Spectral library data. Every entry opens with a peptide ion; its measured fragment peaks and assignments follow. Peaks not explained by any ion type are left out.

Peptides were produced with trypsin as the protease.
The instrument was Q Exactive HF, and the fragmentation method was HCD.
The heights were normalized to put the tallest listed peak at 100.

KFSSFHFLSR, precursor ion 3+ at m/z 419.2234
#1 x=120.081 y=100 (imm. F)
#2 x=158.092 y=6 (y1-NH3)
#3 x=175.119 y=30 (y1)
#4 x=207.113 y=13 (int. FS-CO)
#5 x=235.108 y=7 (int. FS)
#6 x=245.124 y=8 (y2-NH3)
#7 x=262.150 y=11 (y2)
#8 x=285.134 y=6 (int. FH)
#9 x=330.184 y=26 (y5^2)
#10 x=375.236 y=23 (y3)
#11 x=403.717 y=6 (y6^2)
#12 x=447.236 y=9 (y7^2)
#13 x=490.750 y=20 (y8^2)
#14 x=522.303 y=58 (y4)
#15 x=564.284 y=15 (y9^2)
#16 x=659.361 y=28 (y5)
#17 x=806.427 y=8 (y6)
#18 x=893.460 y=11 (y7)
#19 x=980.494 y=8 (y8)
Certainty: high

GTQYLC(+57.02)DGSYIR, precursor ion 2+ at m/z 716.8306
#1 x=131.081 y=12 (a2)
#2 x=136.075 y=71 (imm. Y)
#3 x=141.066 y=42 (b2-H2O)
#4 x=158.092 y=15 (y1-NH3)
#5 x=159.078 y=14 (b2)
#6 x=175.119 y=54 (y1)
#7 x=269.124 y=40 (b3-H2O)
#8 x=287.134 y=24 (b3)
#9 x=450.200 y=11 (b4)
#10 x=595.319 y=58 (y5)
#11 x=628.786 y=15 (y10-H2O^2)
#12 x=710.343 y=33 (y6)
#13 x=870.376 y=100 (y7)
#14 x=983.460 y=82 (y8)
#15 x=1146.525 y=61 (y9)
Certainty: high